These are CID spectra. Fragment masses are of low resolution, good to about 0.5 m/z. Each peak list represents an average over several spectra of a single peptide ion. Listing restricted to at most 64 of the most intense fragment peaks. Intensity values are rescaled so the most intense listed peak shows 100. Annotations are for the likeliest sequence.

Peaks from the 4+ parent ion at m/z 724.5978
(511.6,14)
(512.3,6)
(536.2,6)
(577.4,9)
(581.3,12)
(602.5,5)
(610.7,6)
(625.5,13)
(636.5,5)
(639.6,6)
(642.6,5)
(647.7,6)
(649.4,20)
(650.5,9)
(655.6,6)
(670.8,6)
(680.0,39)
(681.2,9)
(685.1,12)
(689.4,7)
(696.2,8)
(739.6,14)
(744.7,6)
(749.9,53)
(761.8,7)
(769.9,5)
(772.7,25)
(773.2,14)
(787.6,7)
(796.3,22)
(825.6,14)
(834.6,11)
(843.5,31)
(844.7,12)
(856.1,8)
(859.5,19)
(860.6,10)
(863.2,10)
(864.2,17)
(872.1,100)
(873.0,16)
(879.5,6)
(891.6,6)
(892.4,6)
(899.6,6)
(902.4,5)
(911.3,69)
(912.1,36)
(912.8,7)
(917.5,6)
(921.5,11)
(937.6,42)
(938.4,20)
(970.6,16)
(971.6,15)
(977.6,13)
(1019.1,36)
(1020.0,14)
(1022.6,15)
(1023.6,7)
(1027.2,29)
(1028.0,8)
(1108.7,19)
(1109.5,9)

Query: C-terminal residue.
Lysine, symbol K.

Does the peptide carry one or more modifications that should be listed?
Yes, list oxidation on M24.

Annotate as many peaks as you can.
y5 = 581.3, y13++ = 761.8, y15++ +GY = 872.1, y16++ +M = 937.6, y17++ +Y = 1019.1, y17+++ = 680.0, y19+++ +PL = 749.9, b5 = 536.2, b6 +I = 649.4, b8 +PL = 859.5, b9 +Y = 1022.6, b10++ +M = 577.4, b17++ = 970.6, b18++ +L = 1027.2, b19++ +Y = 1108.7, y7 or y14++ = 843.5, b6 M+1 = 650.5, b8 M+1 = 860.6, b9 M+1 = 1023.6

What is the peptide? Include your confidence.
DHLGIIPLYMGYDEHGQLYVASEM[+15.9949]K [99%]

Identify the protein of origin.
Asparagine synthetase B [glutamine-hydrolyzing] (asnB, P22106), residues 139 to 163.

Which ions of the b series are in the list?
b5, b6, b8, b9, b10, b17, b18 and b19.

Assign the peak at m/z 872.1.
The ion y15++ accounts for m/z 872.1: the last 15 residues (GYDEHGQLYVASEMK), charge 2+.